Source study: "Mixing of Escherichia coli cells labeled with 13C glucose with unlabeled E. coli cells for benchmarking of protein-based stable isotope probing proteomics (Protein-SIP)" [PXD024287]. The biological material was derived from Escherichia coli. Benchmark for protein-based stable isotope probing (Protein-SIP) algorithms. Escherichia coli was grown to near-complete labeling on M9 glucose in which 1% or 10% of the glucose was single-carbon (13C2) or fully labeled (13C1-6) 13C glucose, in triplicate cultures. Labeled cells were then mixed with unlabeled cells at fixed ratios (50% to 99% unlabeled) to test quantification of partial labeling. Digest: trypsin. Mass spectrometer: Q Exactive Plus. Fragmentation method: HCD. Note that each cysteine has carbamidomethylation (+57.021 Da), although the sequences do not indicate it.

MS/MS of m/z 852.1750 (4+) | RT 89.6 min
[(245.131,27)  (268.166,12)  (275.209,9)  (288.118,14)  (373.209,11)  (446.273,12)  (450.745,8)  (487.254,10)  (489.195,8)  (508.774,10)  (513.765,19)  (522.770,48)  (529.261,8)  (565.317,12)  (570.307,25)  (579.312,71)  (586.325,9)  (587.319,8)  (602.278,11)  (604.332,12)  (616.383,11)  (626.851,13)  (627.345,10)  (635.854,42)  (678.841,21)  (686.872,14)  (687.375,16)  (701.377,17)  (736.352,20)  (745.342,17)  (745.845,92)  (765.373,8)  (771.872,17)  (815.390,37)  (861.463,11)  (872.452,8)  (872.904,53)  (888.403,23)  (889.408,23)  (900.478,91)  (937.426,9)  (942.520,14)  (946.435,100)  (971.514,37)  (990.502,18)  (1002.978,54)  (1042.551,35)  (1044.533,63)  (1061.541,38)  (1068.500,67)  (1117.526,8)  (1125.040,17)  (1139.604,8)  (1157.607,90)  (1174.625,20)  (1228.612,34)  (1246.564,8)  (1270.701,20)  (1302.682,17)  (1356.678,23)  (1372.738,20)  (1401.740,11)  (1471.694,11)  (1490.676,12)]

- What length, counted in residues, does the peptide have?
  34 residues long.

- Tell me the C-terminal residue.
  K, lysine.

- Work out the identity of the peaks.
  275.209 → y2 +KK
604.332 → y5 +AEE
900.478 → y8 +PAQ
450.745 → y8 2+
971.514 → y9 +A
1042.551 → y10 +A
1228.612 → y12 +AD
1356.678 → y14 +GA
678.841 → y14 2+
1471.694 → y15 +D
736.352 → y15 2+
771.872 → y16 2+ +A
815.390 → y17 2+ +S
872.904 → y18 2+ +D
946.435 → y19 2+ +F
1002.978 → y20 2+ +I
1068.500 → y21 2+ +M
586.325 → b6
687.375 → b7 +T
487.254 → b10 2+ +QTG
1044.533 → b11 +A
522.770 → b11 2+
1157.607 → b12 +L
579.312 → b12 2+
1270.701 → b13 +I
635.854 → b13 2+
1401.740 → b14 +M
701.377 → b14 2+
937.426 → y19-H2O 2+
268.166 → b3-H2O
513.765 → b11-H2O 2+
1139.604 → b12-H2O
570.307 → b12-H2O 2+
626.851 → b13-H2O 2+
627.345 → b13-NH3 2+
245.131 → internal-IM

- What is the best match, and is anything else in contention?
  VSVGDKTQTGALIMIFDSADGAADAAPAQAEEKK
Match probability: 0.99
Apparently also in the isolation window: ATDIQLAENMGITGLR, 2+, precursor 851.94. Ions: b3 288.118, y4 446.273, b5 529.261, y6 616.383, y8 861.463, y9 990.502, y10 1061.541, y11 1174.625, y12 1302.682